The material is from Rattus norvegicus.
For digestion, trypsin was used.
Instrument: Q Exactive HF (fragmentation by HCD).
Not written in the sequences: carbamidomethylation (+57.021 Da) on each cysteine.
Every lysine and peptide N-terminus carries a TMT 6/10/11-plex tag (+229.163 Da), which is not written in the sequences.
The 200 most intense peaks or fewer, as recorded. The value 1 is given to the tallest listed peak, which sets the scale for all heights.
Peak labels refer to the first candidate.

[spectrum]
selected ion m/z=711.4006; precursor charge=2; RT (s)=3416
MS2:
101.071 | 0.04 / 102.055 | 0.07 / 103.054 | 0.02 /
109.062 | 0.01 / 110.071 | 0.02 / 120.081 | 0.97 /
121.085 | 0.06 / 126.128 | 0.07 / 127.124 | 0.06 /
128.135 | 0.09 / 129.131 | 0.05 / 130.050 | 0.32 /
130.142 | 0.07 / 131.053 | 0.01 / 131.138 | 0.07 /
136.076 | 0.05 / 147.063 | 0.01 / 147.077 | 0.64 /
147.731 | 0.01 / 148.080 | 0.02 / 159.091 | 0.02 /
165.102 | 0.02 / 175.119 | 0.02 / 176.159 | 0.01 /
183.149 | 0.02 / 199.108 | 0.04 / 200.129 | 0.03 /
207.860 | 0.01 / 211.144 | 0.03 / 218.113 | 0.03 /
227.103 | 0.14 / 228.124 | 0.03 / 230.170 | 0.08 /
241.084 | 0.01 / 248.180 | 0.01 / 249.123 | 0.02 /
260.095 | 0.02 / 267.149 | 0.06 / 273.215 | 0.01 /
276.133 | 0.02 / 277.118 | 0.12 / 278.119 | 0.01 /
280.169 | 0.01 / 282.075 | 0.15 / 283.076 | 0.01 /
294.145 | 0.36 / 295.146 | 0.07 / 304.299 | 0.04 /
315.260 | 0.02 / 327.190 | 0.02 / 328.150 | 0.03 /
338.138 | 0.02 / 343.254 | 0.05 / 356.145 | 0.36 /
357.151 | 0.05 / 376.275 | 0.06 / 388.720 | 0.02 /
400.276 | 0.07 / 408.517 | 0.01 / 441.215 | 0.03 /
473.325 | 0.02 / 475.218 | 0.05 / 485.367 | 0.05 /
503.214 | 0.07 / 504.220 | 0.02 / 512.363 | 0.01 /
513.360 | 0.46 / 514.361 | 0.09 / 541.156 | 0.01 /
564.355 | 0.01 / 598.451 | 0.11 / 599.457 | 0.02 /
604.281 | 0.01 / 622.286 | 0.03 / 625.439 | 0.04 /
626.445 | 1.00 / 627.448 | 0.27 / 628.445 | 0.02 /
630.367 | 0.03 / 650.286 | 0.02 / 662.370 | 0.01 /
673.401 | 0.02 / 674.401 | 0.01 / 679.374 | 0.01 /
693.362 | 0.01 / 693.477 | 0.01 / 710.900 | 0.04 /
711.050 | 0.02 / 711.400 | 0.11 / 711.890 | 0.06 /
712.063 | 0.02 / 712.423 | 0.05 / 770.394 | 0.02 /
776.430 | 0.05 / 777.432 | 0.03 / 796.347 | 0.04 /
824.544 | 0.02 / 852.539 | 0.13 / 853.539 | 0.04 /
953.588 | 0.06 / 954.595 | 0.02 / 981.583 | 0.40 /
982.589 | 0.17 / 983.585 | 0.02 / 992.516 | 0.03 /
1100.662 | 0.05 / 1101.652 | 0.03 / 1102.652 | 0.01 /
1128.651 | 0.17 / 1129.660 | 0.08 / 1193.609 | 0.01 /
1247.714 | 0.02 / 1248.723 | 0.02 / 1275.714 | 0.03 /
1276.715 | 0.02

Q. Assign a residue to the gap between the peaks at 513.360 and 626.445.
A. A residue mass of 113.084, that of leucine or isoleucine (L/I), matches the observed gap of 113.085.

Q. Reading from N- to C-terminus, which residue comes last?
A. That is glutamine (Q).

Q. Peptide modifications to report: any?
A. No reportable modification.

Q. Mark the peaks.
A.
147.077 → y(1)
294.145 → y(2)
441.215 → y(3)
796.347 → y(6)
343.254 → b(1)
400.276 → b(2)
513.360 → b(3)
626.445 → b(4)
852.539 → b(6)
981.583 → b(7)
1128.651 → b(8)
1275.714 → b(9)
276.133 → y(2)-H2O
277.118 → y(2)-NH3
315.260 → a(1)
485.367 → a(3)
598.451 → a(4)
824.544 → a(6)
953.588 → a(7)
1100.662 → a(8)
711.400 → precursor++
183.149 → IP-CO internal
199.108 → PE-CO internal
211.144 → IP internal
227.103 → PE internal
267.149 → FF-CO internal
295.146 → FF internal
356.145 → PEE internal
503.214 → PEEF internal
650.286 → PEEFF internal
101.071 → Imm-Q
102.055 → Imm-E
120.081 → Imm-F
230.170 → cleaved tag
126.128 → reporter ion
127.124 → reporter ion
128.135 → reporter ion
129.131 → reporter ion
130.142 → reporter ion
131.138 → reporter ion
121.085 → Imm-F isotope
148.080 → y(1) isotope
278.119 → y(2)-NH3 isotope
357.151 → PEE internal isotope
504.220 → PEEF internal isotope
514.361 → b(3) isotope
599.457 → a(4) isotope
627.448 → b(4) isotope
853.539 → b(6) isotope
954.595 → a(7) isotope
982.589 → b(7) isotope
983.585 → b(7) 2nd isotope
1129.660 → b(8) isotope
1276.715 → b(9) isotope

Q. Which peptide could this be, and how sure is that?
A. LGLIPEEFFQ (confidence 0.99)

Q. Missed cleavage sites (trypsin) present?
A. No missed sites.